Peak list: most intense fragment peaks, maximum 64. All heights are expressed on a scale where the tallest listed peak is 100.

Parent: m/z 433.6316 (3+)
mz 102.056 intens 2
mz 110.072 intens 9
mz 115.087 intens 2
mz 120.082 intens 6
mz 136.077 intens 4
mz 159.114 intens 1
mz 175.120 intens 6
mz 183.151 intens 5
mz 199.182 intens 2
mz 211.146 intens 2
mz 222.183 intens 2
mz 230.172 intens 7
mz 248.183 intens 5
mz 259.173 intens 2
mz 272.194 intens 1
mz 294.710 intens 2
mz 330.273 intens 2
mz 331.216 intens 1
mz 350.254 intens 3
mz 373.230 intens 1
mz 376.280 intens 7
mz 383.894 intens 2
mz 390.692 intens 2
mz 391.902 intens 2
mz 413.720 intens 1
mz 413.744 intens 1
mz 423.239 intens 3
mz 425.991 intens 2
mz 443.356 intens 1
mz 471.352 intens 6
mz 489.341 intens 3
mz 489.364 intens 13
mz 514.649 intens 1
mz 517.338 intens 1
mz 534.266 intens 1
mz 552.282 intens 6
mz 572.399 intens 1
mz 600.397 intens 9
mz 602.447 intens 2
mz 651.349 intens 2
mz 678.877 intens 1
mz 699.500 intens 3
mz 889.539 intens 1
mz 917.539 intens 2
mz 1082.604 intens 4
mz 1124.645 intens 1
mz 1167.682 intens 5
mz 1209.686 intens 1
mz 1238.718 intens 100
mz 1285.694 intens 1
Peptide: K(+229.16)LEPILK(+229.16)
Match probability: 75%
Other possibilities: (+229.16)-KLEPILK(+229.16) (10%)
Precursor neutral mass: 1297.873 Da
Peaks accounted for (first sequence): imm E = 102.056, intact tag = 230.172, a(1) = 330.273, y(4)(2+) = 350.254, y(1) = 376.280, a(2) = 443.356, b(2) = 471.352, y(2) = 489.364, a(3) = 572.399, b(3) = 600.397, y(3) = 602.447, y(4) = 699.500

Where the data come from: Biological source: Mus musculus. Sample conditions: material: brain myelin; mixed conditions: wild type and FA2H knockout at 6, 13 and 17 months. Proteins were subjected to digestion with trypsin. Note that the instrument was LTQ Orbitrap Velos. The peak lists were processed by MaxQuant, which moves fragments of known charge to their 1+ m/z.